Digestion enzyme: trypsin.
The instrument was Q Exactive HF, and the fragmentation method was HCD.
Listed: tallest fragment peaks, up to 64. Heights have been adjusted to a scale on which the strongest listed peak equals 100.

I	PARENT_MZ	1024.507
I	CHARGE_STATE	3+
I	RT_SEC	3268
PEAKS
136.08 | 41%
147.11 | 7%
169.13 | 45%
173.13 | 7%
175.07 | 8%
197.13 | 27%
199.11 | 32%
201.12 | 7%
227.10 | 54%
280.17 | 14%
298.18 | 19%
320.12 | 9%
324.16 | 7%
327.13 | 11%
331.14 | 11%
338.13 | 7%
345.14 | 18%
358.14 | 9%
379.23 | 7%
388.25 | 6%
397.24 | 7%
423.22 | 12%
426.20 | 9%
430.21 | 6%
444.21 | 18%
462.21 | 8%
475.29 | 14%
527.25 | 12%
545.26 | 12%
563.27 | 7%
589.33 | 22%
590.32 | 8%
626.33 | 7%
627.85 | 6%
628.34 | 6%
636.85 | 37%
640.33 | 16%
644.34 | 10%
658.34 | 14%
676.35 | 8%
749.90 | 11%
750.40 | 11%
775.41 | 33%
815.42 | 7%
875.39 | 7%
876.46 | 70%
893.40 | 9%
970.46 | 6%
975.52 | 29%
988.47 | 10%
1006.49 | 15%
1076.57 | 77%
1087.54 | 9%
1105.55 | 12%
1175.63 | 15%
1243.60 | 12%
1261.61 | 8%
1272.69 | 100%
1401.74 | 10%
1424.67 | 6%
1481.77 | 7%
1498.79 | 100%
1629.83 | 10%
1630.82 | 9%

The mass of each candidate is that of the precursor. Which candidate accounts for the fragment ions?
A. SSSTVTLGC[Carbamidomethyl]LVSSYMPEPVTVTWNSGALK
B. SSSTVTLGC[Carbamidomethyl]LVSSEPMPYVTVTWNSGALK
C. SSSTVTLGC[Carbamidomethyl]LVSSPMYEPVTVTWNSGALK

Candidate A. b and y ions that find a matching peak: 23 for A, 16 for B and 19 for C.

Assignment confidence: 0.99
Explained peaks: 136.08: imm. Y, 147.11: y1+, 169.13: internal PV-CO, 173.13: internal TV-CO, 175.07: b2+, 197.13: internal PV, 199.11: internal PE-CO, 201.12: internal TV, 227.10: internal PE, 280.17: internal PVT-H2O, 298.18: internal PVT, 320.12: internal SSY-H2O, 324.16: internal PEP, 331.14: internal LGC[Carbamidomethyl], 338.13: internal SSY, 345.14: b4-H2O+, 358.14: internal MPE, 388.25: y4+, 397.24: internal PVTV, 423.22: internal PEPV, 430.21: internal GC[Carbamidomethyl]LV, 444.21: b5-H2O+, 462.21: b5+, 475.29: y5+, 545.26: b6-H2O+, 563.27: b6+, 589.33: y6+, 627.85: y12-H2O++, 628.34: y12-H2O++ 13C, 636.85: y12++, 658.34: b7-H2O+, 676.35: b7+, 749.90: y14++, 750.40: y14++ 13C, 775.41: y7+, 815.42: y15++, 875.39: b9-H2O+, 876.46: y8+, 893.40: b9+, 975.52: y9+, 988.47: b10-H2O+, 1006.49: b10+, 1076.57: y10+, 1087.54: b11-H2O+, 1105.55: b11+, 1175.63: y11+, 1261.61: b13-H2O+, 1272.69: y12+, 1401.74: y13+, 1424.67: b14-H2O+, 1481.77: y14-NH3+, 1498.79: y14+, 1629.83: y15+